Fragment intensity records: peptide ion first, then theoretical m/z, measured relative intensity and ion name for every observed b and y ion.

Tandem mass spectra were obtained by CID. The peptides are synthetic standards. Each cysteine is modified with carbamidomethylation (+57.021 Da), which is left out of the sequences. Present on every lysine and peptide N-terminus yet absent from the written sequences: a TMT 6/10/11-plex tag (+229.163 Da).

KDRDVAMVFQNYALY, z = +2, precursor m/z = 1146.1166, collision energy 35
587.428	30	b1
637.868	60	b7^2
643.309	10	y5
687.402	90	b8^2
702.455	200	b2
760.937	80	b9^2
771.367	20	y6
795.393	20	y13^2
824.966	160	b10^2
852.906	80	y14^2
858.556	30	b3
881.987	559	b11^2
918.436	30	y7
963.519	719	b12^2
973.583	260	b4
999.038	819	b13^2
1017.504	20	y8
1055.580	999	b14^2
1072.651	50	b5
1274.729	80	b7
1318.650	10	y11
1373.797	140	b8
1520.866	60	b9
1589.778	130	y13
1648.925	40	b10
1704.805	10	y14
1762.967	10	b11

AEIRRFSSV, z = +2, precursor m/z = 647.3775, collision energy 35
301.207	70	b1
350.221	20	b4^2
428.272	150	b5^2
430.250	370	b2
432.756	70	y7^2
497.277	20	y8^2
501.806	20	b6^2
543.334	60	b3
545.322	50	b7^2
588.838	999	b8^2
595.320	140	y5
699.435	90	b4
751.421	20	y6
864.505	250	y7
993.548	20	y8

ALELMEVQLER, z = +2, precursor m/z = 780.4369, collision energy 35
301.207	270	b1
304.162	30	y2
387.211	10	y6^2
414.291	240	b2
417.246	60	y3
543.334	579	b3
545.304	90	y4
630.337	10	y10^2
644.373	559	y5
656.418	500	b4
773.415	90	y6
787.459	230	b5
904.456	400	y7
916.501	999	b6
1015.570	450	b7
1017.540	569	y8
1143.628	250	b8
1146.582	350	y9
1256.712	110	b9
1259.666	420	y10
1385.755	230	b10

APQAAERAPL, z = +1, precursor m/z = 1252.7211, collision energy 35
456.293	240	y4
526.319	130	b3
585.336	30	y5
597.356	160	b4
656.373	50	y6
668.393	220	b5
727.410	110	y7
797.435	300	b6
855.468	30	y8
952.521	290	y9
953.537	999	b7
1024.574	410	b8
1121.626	789	b9

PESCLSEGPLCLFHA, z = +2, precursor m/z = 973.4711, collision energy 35
327.223	27	b1
374.182	107	y3
429.221	67	y7^2
456.266	146	b2
457.731	226	y8^2
487.266	120	y4
522.253	27	y9^2
543.298	80	b3
565.769	53	y10^2
622.311	27	y11^2
647.297	173	y5
702.326	120	y12^2
703.328	426	b4
745.842	133	y13^2
760.381	173	y6
810.363	120	y14^2
816.412	546	b5
857.434	666	y7
903.444	413	b6
914.455	986	y8
928.947	999	b14^2
1032.487	613	b7
1043.498	107	y9
1089.508	440	b8
1130.530	107	y10
1186.561	120	b9
1243.614	480	y11
1299.645	253	b10
1403.645	93	y12
1459.676	200	b11
1490.677	160	y13
1572.760	293	b12
1719.828	466	b13

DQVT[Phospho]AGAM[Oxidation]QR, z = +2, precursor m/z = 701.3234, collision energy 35
303.178	40	y2
345.197	340	b1
450.213	110	y3
473.256	80	b2
521.250	70	y4
572.324	180	b3
578.271	240	y5
649.309	999	y6
753.338	30	b4
824.375	80	b5
830.323	40	y7
881.397	60	b6
929.391	30	y8
952.434	70	b7
1057.450	30	y9
1099.469	30	b8
1227.528	20	b9

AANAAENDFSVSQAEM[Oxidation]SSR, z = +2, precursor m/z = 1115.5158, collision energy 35
486.287	91	b3
557.324	91	b4
628.362	91	b5
757.404	182	b6
871.447	91	b7
911.389	182	y8
986.474	999	b8
1097.489	363	y10
1133.542	182	b9
1220.574	91	b10
1244.558	545	y11
1319.643	182	b11
1473.627	182	y13
1602.670	91	y14
1605.771	91	b14
1734.813	182	b15

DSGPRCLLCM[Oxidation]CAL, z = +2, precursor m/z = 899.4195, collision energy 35
345.197	428	b1
644.821	143	b9^2
798.354	428	b11^2
833.872	999	b12^2
1128.603	285	b8
1453.642	285	y12